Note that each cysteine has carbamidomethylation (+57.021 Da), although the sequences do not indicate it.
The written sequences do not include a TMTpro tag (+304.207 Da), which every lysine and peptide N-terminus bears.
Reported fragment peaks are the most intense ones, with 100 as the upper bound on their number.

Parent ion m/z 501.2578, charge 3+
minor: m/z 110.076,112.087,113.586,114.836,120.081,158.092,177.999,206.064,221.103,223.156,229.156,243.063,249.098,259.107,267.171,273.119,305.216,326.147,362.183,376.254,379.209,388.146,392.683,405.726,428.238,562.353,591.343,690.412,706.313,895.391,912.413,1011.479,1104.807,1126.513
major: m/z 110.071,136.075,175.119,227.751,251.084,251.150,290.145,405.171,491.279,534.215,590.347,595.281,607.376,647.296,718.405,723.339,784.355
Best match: ADVQHLEDDR - firm, 99%
Mods: only the fixed ones
Precursor error: +1.5 ppm
Share of listed intensity explained: 78%
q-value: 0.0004
Protein match: Centrosomal protein of 55 kDa (CEP55, Q53EZ4)
Residues: 289-298
Neutral mass: 1500.752 Da
Residues whose order the peaks leave open: none
What each peak is:
175.119: y1
290.145: y2
405.171: y3
534.215: y4
647.296: y5
784.355: y6
392.683: y6^2
912.413: y7
1011.479: y8
1126.513: y9
376.254: b1
491.279: b2
590.347: b3
718.405: b4
428.238: b5^2
158.092: y1-17
273.119: y2-17
388.146: y3-17
895.391: y7-17
562.353: a3
690.412: a4
223.156: internal HL-28
251.150: internal HL
379.209: internal QHL
110.071: imm H
112.087: imm R-17
305.216: tag ion

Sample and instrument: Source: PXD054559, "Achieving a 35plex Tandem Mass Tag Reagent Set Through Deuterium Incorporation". This one is from Homo sapiens. Protein digestion was performed with trypsin. The experiment used HCD for fragmentation.